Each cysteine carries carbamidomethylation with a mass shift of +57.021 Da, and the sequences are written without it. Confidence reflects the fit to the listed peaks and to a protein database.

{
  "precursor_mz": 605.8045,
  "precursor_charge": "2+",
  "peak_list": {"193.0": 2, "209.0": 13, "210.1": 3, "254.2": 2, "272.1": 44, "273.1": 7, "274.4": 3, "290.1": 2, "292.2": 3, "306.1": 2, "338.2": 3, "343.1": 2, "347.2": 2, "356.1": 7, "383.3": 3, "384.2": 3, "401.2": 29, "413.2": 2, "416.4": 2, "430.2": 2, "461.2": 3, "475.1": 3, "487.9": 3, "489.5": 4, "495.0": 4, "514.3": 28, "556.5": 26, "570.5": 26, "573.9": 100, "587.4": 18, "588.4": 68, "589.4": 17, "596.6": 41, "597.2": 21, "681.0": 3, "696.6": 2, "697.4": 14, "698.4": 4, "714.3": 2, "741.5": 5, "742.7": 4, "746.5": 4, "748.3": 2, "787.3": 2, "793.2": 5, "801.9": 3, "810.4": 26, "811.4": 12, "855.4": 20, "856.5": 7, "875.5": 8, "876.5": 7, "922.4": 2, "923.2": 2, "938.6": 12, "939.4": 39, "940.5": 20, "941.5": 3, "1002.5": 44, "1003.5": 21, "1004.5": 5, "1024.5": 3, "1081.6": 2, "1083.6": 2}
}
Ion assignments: 209.0 (b2), 254.2 (y2-18), 272.1 (y2), 338.2 (b3-18), 356.1 (b3), 383.3 (y3-18), 384.2 (y3-17), 401.2 (y3), 514.3 (y4), 570.5 (y9^2), 596.6 (p-18^2), 697.4 (b6), 698.4 (b6+i), 741.5 (y6), 810.4 (b7), 811.4 (b7+i), 855.4 (y7), 856.5 (y7+i), 922.4 (b8-17), 939.4 (b8), 940.5 (b8+i), 1002.5 (y8), 1003.5 (y8+i)
What it could be:
* AHM[Oxidation]NNIIEPR | 99%
Modified residues: oxidation on M3
Theoretical neutral mass: 1209.5924 Da
Intensity explained: 53%
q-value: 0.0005
Taxon: Homo sapiens
Precursor neutral mass: 1209.594 Da
Order not fixed by the main ion series: N5-I6, P9-R10

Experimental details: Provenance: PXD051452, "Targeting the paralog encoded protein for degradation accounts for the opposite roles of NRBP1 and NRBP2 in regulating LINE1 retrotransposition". Sampled organism(s): Homo sapiens. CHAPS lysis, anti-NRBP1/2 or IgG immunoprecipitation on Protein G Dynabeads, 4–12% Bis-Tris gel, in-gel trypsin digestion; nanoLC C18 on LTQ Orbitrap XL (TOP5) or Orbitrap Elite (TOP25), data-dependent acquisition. Sample details: strain: MCF-7; material: cells; extract: immunoprecipitate, in-gel trypsin digest. The enzyme used for digestion was trypsin. Fragment masses are of low resolution, good to about 0.5 m/z.